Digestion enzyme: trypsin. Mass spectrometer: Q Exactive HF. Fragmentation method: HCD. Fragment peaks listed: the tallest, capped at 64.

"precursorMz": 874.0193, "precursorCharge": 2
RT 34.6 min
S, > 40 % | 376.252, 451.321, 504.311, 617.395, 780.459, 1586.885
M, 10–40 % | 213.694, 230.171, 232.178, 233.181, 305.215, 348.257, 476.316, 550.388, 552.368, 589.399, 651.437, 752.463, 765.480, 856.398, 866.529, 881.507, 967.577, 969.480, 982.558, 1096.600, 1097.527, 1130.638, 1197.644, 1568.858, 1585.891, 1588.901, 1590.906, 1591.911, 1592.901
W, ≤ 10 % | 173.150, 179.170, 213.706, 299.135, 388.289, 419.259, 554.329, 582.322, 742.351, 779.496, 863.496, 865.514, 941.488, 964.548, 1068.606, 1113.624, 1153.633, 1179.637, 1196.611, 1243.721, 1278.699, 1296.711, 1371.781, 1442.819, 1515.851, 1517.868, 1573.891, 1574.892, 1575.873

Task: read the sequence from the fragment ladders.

The 2+ precursor ion, m/z 874.0193, has neutral mass 1746.024 Da.

y series, read from the C-terminus, beginning at water plus a proton (19.018):
y1 451.321: +432.303 = K(+304.21)
y2 550.388: +99.067 = V
y3 651.437: +101.049 = T
y4 765.480: +114.043 = N
y5 866.529: +101.049 = T
y6 967.577: +101.048 = T
y7 1130.638: +163.061 = Y
y8 1243.721: +113.083 = L/I
y9 1371.781: +128.060 = Q
What remains between the final y ion and the whole peptide (MH+)? 375.25 = A with the terminal +304.21

b fragments, read from the N-terminus, starting with one proton (1.007):
b1 376.252: +375.245 = A with the terminal +304.21
b2 504.311: +128.059 = Q
b3 617.395: +113.084 = L/I
b4 780.459: +163.064 = Y
b5 881.507: +101.048 = T
b6 982.558: +101.051 = T
b7 1096.600: +114.042 = N
b8 1197.644: +101.044 = T
b9 1296.711: +99.067 = V
(MH+ - H2O) less the final b ion: 432.31 = K(+304.21)

Matched peptide: [+304.2071]-AQLYTTNTVK[+304.2071]. Calculated mass: 1746.017 Da. These steps cannot tell L from I.

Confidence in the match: 99%
Annotated peaks:
451.321 y1
550.388 y2
651.437 y3
765.480 y4
866.529 y5
967.577 y6
1130.638 y7
1243.721 y8
1371.781 y9
376.252 b1
504.311 b2
617.395 b3
780.459 b4
881.507 b5
982.558 b6
1096.600 b7
1197.644 b8
1296.711 b9
863.496 b5-H2O
964.548 b6-H2O
1179.637 b8-H2O
1278.699 b9-H2O
348.257 a1
476.316 a2
589.399 a3
752.463 a4
1068.606 a7
305.215 cleaved tag
Likely co-fragmented peptide: [+304.2071]-NYC[+57.0215]NIQVTK[+304.2071], charge 2, m/z 874.49; its peaks: y2 552.368, b2 582.322, b3 742.351, y4 779.496, b4 856.398, b5 969.480, b7 1196.611